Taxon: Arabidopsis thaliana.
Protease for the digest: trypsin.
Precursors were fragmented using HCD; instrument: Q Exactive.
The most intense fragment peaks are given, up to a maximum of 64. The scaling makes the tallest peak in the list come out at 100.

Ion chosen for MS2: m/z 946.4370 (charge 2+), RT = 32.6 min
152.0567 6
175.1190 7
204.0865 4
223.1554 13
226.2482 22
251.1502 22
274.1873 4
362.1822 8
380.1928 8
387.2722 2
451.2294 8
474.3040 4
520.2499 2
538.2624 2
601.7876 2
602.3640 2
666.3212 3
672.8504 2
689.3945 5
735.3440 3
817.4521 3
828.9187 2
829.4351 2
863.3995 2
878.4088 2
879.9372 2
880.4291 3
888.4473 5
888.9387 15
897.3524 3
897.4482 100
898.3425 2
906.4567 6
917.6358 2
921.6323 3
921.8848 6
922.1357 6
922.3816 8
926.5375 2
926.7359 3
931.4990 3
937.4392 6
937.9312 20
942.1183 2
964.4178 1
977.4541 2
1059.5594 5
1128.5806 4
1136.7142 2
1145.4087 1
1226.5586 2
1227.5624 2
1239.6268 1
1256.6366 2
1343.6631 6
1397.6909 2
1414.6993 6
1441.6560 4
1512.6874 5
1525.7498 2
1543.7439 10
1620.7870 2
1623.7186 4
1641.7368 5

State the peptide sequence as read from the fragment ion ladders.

The precursor ion at m/z 946.4370 carries charge 2+, so its neutral mass is 1890.859 Da.

y fragments, read from the C-terminus, starting with one water and one proton (19.018):
y1 175.1190: +156.1012 = R
y2 274.1873: +99.0683 = V
y3 387.2722: +113.0849 = L/I
y4 474.3040: +87.0318 = S
y5 602.3640: +128.0600 = Q
y6 689.3945: +87.0305 = S
y7 817.4521: +128.0576 = Q
y8 931.4990: +114.0469 = N
y9 1059.5594: +128.0604 = Q
y10 1226.5586: +166.9992 = S(+79.97)
y12 1441.6560: +215.0974 = possibly N + T, or Q + S
y13 1512.6874: +71.0314 = A
y14 1641.7368: +129.0494 = E
Gap between the last y ion and the whole peptide (MH+): 250.13 = possibly H + L/I

b ions read from the N-terminal end; the starting point is a proton (1.007):
b2 251.1502: +250.1429 = possibly H + L/I
b3 380.1928: +129.0426 = E
b4 451.2294: +71.0366 = A
b5 538.2624: +87.0330 = S
b6 666.3212: +128.0588 = Q

These steps get as far as [gap 250.1429]EASQS[Phospho]QNQSQSLVR, leaving the gaps open. L is written for L/I.

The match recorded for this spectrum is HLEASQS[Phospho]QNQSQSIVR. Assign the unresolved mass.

250.1429 Da is HL, whose residues add up to 250.143.
Calculated mass 1890.859 Da; observed 1890.859 Da.

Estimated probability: 0.99
What each peak is: {"y1": 175.1190, "y2": 274.1873, "y3": 387.2722, "y4": 474.3040, "y5": 602.3640, "y6": 689.3945, "y7": 817.4521, "y8": 931.4990, "y9": 1059.5594, "y10": 1226.5586, "y12": 1441.6560, "y13": 1512.6874, "y14": 1641.7368, "b2": 251.1502, "b3": 380.1928, "b4": 451.2294, "b5": 538.2624, "b6": 666.3212, "y10-98": 1128.5806, "y11-98": 1256.6366, "y12-98": 1343.6631, "y13-98": 1414.6993, "y14-98": 1543.7439, "y14-18": 1623.7186, "y15-98(2+)": 828.9187, "b3-18": 362.1822, "b5-18": 520.2499, "b7-98": 735.3440, "b8-98": 863.3995, "b9-98": 977.4541, "a2": 223.1554, "p-98(2+)": 897.4482, "p-18(2+)": 937.4392, "p-17(2+)": 937.9312, "y10 iso1": 1227.5624}